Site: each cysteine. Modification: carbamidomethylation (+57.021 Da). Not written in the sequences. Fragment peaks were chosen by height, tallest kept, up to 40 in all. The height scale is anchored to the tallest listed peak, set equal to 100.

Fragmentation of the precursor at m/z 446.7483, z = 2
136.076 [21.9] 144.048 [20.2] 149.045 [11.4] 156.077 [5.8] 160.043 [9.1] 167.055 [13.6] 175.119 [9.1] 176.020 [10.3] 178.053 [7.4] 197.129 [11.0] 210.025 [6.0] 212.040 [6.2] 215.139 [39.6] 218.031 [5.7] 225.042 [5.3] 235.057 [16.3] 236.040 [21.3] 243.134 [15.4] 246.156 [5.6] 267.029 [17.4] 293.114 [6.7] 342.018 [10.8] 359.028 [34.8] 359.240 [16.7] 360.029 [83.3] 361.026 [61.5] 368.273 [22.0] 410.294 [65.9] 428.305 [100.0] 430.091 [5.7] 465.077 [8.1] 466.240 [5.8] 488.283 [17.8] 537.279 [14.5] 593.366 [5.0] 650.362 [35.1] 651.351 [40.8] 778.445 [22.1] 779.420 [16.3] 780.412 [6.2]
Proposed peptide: LELAQYR (0.85); other (0.15)
PTMs: none; Elemental formula: C40H65N11O12; Monoisotopic mass: 891.4814 Da; Precursor mass error: +0.7 ppm; Matched intensity: 17%; Precursor neutral mass: 891.482 Da
Annotation: 175.119 -> y1 | 466.240 -> y3 | 537.279 -> y4 | 650.362 -> y5 | 243.134 -> b2 | 215.139 -> a2 | 136.076 -> Imm-Y

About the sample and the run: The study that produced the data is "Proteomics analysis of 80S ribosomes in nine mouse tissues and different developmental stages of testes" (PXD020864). This sample is of Mus musculus origin. Experimental condition: material: kidney; time: adult; extract: 80S ribosome (monosome) proteins. Proteins were subjected to digestion with trypsin. The instrument in this experiment was Orbitrap Fusion Lumos; ions were fragmented by HCD.